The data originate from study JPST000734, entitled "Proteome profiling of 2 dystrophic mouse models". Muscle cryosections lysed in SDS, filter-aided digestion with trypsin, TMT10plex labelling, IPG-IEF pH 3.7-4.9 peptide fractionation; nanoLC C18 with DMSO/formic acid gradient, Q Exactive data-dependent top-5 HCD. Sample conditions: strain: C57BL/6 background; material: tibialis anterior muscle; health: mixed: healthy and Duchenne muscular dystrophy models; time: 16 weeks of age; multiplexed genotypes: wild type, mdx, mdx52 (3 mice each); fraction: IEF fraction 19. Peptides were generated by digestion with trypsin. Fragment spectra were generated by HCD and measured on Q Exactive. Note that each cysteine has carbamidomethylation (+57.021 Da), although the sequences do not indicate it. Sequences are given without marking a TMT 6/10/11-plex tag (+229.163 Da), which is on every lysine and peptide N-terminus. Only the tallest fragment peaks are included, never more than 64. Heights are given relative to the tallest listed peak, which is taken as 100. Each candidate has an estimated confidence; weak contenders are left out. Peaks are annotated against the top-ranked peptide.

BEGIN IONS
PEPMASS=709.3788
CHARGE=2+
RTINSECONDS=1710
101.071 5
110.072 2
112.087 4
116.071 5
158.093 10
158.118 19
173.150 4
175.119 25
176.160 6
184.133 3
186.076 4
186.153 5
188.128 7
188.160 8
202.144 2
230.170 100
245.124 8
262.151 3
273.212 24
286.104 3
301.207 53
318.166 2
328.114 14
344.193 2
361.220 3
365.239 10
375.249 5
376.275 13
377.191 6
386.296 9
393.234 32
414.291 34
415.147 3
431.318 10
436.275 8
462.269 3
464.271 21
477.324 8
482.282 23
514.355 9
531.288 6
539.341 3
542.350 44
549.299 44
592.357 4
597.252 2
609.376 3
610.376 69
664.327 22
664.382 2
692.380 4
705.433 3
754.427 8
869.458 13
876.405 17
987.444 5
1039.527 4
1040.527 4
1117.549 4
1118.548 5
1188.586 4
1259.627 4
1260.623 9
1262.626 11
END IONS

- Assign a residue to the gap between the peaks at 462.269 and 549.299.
  A difference of 87.030 is observed; it matches serine (S), residue mass 87.032.

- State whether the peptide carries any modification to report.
  None to report.

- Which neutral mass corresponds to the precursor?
  Taking the proton mass 1.00728 off the m/z and then multiplying by 2 gives 1416.743 Da.

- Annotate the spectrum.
  175.119 y1, 262.151 y2, 361.220 y3, 462.269 y4, 549.299 y5, 664.327 y6, 876.405 y8, 1117.549 y10, 301.207 b1, 414.291 b2, 542.350 b3, 754.427 b5, 869.458 b6, 158.093 y1-NH3, 245.124 y2-NH3, 344.193 y3-NH3, 531.288 y5-H2O, 987.444 y9-NH3, 1039.527 b8-H2O, 273.212 a1, 386.296 a2, 514.355 a3, 328.114 int. PDD, 415.147 int. PDDS, 101.071 Imm-Q, 112.087 Imm-R-NH3, 230.170 whole tag, 1040.527 b8-H2O M+1, 1118.548 y10 M+1

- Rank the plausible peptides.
  ALQPDDSTVSR - 99%

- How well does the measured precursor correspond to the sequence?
  Taking 709.3779 as the calculated m/z, the error equals +1.3 ppm.